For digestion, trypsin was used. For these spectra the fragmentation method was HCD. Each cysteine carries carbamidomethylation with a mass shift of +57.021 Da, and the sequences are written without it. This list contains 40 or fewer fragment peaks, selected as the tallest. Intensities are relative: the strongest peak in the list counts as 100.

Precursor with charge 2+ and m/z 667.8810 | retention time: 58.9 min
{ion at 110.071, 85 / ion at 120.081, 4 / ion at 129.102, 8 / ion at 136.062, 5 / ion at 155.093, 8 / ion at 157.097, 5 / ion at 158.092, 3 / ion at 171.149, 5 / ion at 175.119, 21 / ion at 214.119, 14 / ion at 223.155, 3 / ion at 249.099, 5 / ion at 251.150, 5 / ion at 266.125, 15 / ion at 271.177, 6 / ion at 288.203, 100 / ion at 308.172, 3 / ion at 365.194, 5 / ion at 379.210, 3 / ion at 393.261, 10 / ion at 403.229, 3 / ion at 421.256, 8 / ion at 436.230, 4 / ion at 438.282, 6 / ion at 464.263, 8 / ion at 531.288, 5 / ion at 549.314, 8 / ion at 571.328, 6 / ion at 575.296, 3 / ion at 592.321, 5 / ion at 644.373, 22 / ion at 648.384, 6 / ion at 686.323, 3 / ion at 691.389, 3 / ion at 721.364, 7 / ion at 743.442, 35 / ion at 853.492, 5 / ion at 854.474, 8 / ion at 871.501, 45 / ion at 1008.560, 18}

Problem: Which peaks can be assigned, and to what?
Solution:
110.071 immonium H
129.102 a1+
157.097 b1+
158.092 y1-NH3+
175.119 y1+
214.119 b2+
223.155 int. LH-CO
251.150 int. LH
266.125 int. HQ
271.177 y2-NH3+
288.203 y2+
308.172 int. GLH
365.194 int. HQV
379.210 int. LHQ
403.229 y3+
436.230 int. GLHQ
464.263 b4+
531.288 y4+
575.296 b5-NH3+
592.321 b5+
644.373 y5+
691.389 b6+
743.442 y6+
853.492 y7-H2O+
854.474 y7-NH3+
871.501 y7+
1008.560 y8+

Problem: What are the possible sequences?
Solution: [Carbamyl]-LGLHQVLQDLR (confident)